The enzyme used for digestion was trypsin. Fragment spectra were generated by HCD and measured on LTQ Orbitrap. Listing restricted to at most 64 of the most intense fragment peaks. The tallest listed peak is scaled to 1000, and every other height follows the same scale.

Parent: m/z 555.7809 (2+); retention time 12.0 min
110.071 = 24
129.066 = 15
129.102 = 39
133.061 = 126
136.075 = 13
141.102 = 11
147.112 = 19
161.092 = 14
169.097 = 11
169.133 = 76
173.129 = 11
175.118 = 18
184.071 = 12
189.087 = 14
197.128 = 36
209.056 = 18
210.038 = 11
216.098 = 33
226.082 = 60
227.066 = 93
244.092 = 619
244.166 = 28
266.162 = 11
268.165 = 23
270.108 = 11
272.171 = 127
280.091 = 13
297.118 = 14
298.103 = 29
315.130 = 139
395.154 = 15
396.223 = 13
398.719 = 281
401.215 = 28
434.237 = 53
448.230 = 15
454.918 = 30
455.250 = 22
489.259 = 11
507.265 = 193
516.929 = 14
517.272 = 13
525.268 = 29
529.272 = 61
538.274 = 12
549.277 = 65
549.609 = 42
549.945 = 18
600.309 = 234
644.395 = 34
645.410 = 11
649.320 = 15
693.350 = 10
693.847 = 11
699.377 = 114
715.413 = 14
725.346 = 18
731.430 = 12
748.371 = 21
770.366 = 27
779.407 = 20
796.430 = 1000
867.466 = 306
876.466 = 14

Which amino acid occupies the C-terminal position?
Arginine, i.e. R.

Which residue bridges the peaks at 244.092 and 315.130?
Spacing 71.038 -> alanine (A), residue mass 71.037.

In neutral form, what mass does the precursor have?
1109.547 Da, obtained as 2 × (m/z − 1.00728).

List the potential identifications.
DQAPVAQEPR
Est. probability: 99%

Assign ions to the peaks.
internal AP-CO (141.102); internal AP (169.097); internal PV-CO (169.133); y(1) (175.118); internal PV (197.128); a(2) (216.098); b(2)-H2O (226.082); b(2)-NH3 (227.066); b(2) (244.092); internal APV (268.165); y(2) (272.171); b(3)-H2O (297.118); b(3)-NH3 (298.103); b(3) (315.130); b(4)-NH3 (395.154); internal QAPV (396.223); y(7)²⁺ (398.719); y(3) (401.215); y(8)²⁺ (434.237); y(9)-H2O²⁺ (489.259); internal PVAQE (525.268); y(4) (529.272); y(5) (600.309); y(6) (699.377); y(7)-NH3 (779.407); y(7) (796.430); y(8) (867.466)

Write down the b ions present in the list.
b2 and b3.

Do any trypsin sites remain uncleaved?
None were missed.

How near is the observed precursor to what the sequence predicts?
The deviation from the calculated m/z of 555.7805 is +0.6 ppm.

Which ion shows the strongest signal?
That's y(7) at m/z 796.430, in other words the last 7 residues (PVAQEPR), charge 1+.